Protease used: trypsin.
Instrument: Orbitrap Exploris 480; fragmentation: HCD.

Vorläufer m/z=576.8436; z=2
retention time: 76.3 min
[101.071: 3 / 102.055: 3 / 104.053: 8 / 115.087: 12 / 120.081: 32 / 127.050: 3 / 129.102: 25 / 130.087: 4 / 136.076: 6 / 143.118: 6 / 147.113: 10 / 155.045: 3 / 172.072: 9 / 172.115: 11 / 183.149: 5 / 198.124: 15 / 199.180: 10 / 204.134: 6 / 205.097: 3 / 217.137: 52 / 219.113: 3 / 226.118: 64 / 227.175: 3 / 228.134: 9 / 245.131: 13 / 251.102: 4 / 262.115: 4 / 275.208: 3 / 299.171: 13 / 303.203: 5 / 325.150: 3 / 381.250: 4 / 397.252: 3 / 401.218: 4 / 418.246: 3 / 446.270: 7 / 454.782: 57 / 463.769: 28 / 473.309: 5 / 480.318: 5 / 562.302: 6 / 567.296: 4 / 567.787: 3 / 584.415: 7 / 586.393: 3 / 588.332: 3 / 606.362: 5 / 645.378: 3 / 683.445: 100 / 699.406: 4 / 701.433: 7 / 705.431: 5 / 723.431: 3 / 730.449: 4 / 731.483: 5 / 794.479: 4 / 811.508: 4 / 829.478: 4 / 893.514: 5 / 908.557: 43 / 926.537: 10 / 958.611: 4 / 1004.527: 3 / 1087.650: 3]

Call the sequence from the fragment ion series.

The precursor's neutral mass is 1151.673 Da, given m/z 576.8436 and charge 2+.

From a start of water plus a proton (19.018), the y ions read from the C-terminal end:
y1 147.113: +128.095 = K
y2 204.134: +57.021 = G
y3 303.203: +99.069 = V
y5 473.309: +170.106 = a gap (could be A + V, or G + L/I, in either order)
y6 586.393: +113.084 = L/I
y7 683.445: +97.052 = P
y8 811.508: +128.063 = Q
y9 908.557: +97.049 = P
Going from the last y ion to the whole peptide (MH+): 244.12 = a gap (could be F + P, or L/I + M, in either order)

We read the b series from the N-terminus, starting from a proton (1.007):
b2 245.131: +244.124 = a gap (could be F + P, or L/I + M, in either order)
b 567.296: +322.165 = a stretch of undetermined residues

Together the steps give <gap 244.124>PQPL<gap 170.106>VGK, with each open stretch written as its mass. Read L as L or I.

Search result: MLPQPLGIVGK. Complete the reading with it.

ML accounts for the 244.124 gap (calc. 244.125).
GI accounts for the 170.106 gap (calc. 170.106).
Its calculated mass is 1151.674 Da, and the precursor gives 1151.673.

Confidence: 99%
Peak assignments: y1 = 147.113 | y2 = 204.134 | y3 = 303.203 | y5 = 473.309 | y6 = 586.393 | y7 = 683.445 | y8 = 811.508 | y9 = 908.557 | y9++ = 454.782 | b2 = 245.131 | b5 = 567.296 | y1-H2O = 129.102 | y1-NH3 = 130.087 | y8-NH3 = 794.479 | y9-NH3++ = 446.270 | a2 = 217.137 | int(PQ-CO) = 198.124 | int(PQ) = 226.118 | int(PLGI) = 381.250 | int(PLGIV) = 480.318 | int(PQPLGI) = 606.362 | Imm-Q = 101.071 | Imm-M = 104.053
Apparently also in the isolation window: GNIGVTTENIFPVIKK, 3+, precursor 577.33. Ions: b2 = 172.072 | y2 = 275.208 | y5 = 584.415 | y6 = 731.483 | y8 = 958.611 | y9 = 1087.650